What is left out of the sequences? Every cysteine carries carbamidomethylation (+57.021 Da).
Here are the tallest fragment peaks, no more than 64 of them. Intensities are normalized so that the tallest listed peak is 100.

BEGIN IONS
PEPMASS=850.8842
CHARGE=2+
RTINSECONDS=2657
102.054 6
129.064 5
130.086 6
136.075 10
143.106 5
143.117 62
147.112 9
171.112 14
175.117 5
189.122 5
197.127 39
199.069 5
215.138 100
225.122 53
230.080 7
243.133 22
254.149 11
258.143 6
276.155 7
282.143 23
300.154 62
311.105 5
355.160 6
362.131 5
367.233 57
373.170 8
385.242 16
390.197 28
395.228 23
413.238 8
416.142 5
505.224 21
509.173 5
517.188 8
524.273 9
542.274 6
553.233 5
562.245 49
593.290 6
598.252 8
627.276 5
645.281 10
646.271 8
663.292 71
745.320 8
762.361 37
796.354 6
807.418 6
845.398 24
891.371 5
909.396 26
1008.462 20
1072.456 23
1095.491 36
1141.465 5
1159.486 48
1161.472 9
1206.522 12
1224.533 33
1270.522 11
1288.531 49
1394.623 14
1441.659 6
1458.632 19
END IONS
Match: EIGIESYM(ox)VTGDNEK (confidence 80%) or ELGIESYM(ox)VTGDNEK (confidence 20%)
Fragment assignments under the best match:
y1	147.112
y2	276.155
y3	390.197
y4	505.224
y5	562.245
y6	663.292
y7	762.361
y8	909.396
y9	1072.456
y10	1159.486
y11	1288.531
y13	1458.632
b2	243.133
b3	300.154
b4	413.238
y1-NH3	130.086
y2-H2O	258.143
y3-NH3	373.170
y6-H2O	645.281
y6-NH3	646.271
y8-CH4SO	845.398
y9-CH4SO	1008.462
y10-CH4SO	1095.491
y11-CH4SO	1224.533
y11-H2O	1270.522
b2-H2O	225.122
b3-H2O	282.143
b4-H2O	395.228
b5-H2O	524.273
a1	102.054
a2	215.138
a4	385.242
internal IG-CO	143.117
internal IG	171.112
internal YM(ox)	311.105
internal GDNE	416.142
imm. Y	136.075

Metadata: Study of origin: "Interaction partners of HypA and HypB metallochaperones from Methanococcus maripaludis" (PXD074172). The sample material stems from Methanococcus maripaludis. Sample details: material: Strep-Tactin affinity-purified protein complexes. Enzyme: trypsin. Instrument: Orbitrap Fusion Lumos.